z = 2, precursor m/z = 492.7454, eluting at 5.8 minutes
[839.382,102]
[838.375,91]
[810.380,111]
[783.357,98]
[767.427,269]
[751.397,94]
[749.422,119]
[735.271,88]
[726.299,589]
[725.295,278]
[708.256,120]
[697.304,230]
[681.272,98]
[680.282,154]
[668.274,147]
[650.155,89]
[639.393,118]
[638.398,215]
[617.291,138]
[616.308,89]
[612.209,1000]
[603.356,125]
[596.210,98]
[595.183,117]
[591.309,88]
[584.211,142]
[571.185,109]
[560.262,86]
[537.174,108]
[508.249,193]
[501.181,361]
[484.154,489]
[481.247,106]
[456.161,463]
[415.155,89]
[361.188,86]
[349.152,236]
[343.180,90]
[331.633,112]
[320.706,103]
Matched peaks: 456.161 is a4, 484.154 is b4, 595.183 is b5-NH3, 612.209 is b5, 638.398 is y5, 708.256 is b6-NH3, 725.295 is b6, 749.422 is y6-H2O, 767.427 is y6, 810.380 is a7, 838.375 is b7
Possible peptides:
1. GC[Carbamidomethyl]EHQLLK [near certain]
PTMs: carbamidomethylation on C2 | Formula: C41H69N13O13S | Calculated mass: 983.4859 Da | Share of listed intensity explained: 44% | Backbone bonds with an ion: 6 of 7 | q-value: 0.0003

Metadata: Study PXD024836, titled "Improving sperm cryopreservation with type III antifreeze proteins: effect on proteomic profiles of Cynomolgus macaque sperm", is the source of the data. Sample conditions: organism: Macaca fascicularis; material: sperm. Digestion was done with trypsin. Instrument used: timsTOF Pro.